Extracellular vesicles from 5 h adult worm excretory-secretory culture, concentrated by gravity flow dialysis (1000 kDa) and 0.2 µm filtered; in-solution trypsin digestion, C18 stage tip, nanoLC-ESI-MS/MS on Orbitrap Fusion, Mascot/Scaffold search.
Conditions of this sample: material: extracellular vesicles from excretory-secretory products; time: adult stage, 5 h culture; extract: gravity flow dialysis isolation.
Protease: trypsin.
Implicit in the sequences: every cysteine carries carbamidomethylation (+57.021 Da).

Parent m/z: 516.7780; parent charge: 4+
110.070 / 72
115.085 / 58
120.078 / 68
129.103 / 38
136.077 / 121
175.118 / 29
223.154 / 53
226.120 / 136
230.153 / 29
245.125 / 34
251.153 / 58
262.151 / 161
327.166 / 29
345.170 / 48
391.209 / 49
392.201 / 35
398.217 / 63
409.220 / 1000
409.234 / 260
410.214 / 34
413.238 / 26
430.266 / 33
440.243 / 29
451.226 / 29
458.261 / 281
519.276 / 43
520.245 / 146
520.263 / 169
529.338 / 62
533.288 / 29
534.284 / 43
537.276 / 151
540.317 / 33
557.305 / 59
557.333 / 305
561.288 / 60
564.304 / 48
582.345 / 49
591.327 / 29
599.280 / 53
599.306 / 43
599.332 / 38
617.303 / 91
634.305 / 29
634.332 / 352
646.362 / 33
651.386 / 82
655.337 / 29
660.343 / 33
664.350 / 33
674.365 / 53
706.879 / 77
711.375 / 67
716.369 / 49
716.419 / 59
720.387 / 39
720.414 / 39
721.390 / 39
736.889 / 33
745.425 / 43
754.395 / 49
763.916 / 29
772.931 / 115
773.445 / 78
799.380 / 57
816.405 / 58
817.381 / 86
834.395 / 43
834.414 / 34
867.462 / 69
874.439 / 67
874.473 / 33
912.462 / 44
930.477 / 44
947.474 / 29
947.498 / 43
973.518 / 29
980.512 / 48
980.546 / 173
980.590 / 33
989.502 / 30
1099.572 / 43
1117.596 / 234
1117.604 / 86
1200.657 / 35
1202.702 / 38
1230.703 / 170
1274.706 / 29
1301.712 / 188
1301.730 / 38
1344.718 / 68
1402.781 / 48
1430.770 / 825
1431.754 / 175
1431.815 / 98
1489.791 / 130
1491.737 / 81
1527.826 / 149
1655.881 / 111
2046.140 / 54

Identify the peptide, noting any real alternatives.
KTDLVYFLHIAEPQFSR
ID confidence: 99%

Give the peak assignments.
175.118 [y1], 262.151 [y2], 409.220 [y3], 537.276 [y4], 634.332 [y5], 834.414 [y7], 947.498 [y8], 599.332 [y10²⁺], 1344.718 [y11], 754.395 [y12²⁺], 230.153 [b2], 458.261 [b4], 557.333 [b5], 720.387 [b6], 867.462 [b7], 980.546 [b8], 1117.604 [b9], 1230.703 [b10], 1301.730 [b11], 1430.770 [b12], 1527.826 [b13], 1655.881 [b14], 245.125 [y2-NH3], 391.209 [y3-H2O], 519.276 [y4-H2O], 520.245 [y4-NH3], 617.303 [y5-NH3], 816.405 [y7-H2O], 817.381 [y7-NH3], 930.477 [y8-NH3], 664.350 [y11-NH3²⁺], 327.166 [b3-H2O], 706.879 [b12-H2O²⁺], 430.266 [a4], 529.338 [a5], 1202.702 [a10], 1402.781 [a12], 223.154 [int(LH-CO)], 226.120 [int(PQ)], 251.153 [int(LH)], 398.217 [int(FLH)], 110.070 [imm H], 120.078 [imm F], 136.077 [imm Y]

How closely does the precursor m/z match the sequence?
Theory gives m/z 516.7783; the error is then -0.5 ppm.

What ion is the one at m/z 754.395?
mz=754.395; ion=y12²⁺; description=the last 12 residues (YFLHIAEPQFSR), charge 2+

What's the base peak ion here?
Peak at m/z 409.220, assigned y3: the last 3 residues (FSR), charge 1+.